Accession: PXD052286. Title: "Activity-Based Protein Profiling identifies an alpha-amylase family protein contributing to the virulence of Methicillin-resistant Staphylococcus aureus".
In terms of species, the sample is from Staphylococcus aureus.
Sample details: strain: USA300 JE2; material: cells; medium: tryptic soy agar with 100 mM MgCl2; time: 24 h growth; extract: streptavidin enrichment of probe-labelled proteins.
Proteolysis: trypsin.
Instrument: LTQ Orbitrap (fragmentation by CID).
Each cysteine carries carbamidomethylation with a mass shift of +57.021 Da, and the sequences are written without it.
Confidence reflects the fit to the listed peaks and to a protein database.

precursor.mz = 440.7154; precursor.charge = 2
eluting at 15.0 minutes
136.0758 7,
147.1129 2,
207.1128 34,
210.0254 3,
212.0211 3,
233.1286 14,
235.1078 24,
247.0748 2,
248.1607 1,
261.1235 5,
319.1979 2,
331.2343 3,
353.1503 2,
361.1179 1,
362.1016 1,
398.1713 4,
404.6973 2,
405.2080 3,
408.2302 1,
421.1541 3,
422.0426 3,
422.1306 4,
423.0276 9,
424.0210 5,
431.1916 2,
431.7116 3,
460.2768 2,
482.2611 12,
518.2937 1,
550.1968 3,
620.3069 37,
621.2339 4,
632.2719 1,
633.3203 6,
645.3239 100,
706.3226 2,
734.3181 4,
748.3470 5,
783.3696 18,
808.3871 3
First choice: PYCEALK
ID confidence: very strong
Lower-ranked matches: nothing close
Modifications: only the fixed ones
Elemental formula: C39H61N9O12S
Calculated monoisotopic mass: 879.4160 Da
Explained intensity: 32%
Protein: Ornithine aminotransferase 2 (rocD2, P60297)
Protein positions: 351-357
Protein's organism: Staphylococcus aureus
Residues the ladder does not order: none
Labelled peaks:
136.0758 7 imm. Y,
147.1129 2 y(1),
207.1128 34 ?,
210.0254 3 ?,
212.0211 3 ?,
233.1286 14 a(2),
235.1078 24 ?,
247.0748 2 ?,
248.1607 1 ?,
261.1235 5 b(2),
319.1979 2 ?,
331.2343 3 y(3),
353.1503 2 ?,
361.1179 1 internal CEA,
362.1016 1 ?,
398.1713 4 ?,
404.6973 2 ?,
405.2080 3 ?,
408.2302 1 ?,
421.1541 3 b(3),
422.0426 3 ?,
422.1306 4 ?,
423.0276 9 ?,
424.0210 5 ?,
431.1916 2 ?,
431.7116 3 precursor-H2O++,
460.2768 2 y(4),
482.2611 12 ?,
518.2937 1 ?,
550.1968 3 b(4),
620.3069 37 y(5),
621.2339 4 b(5),
632.2719 1 ?,
633.3203 6 ?,
645.3239 100 ?,
706.3226 2 a(6),
734.3181 4 b(6),
748.3470 5 ?,
783.3696 18 y(6),
808.3871 3 ?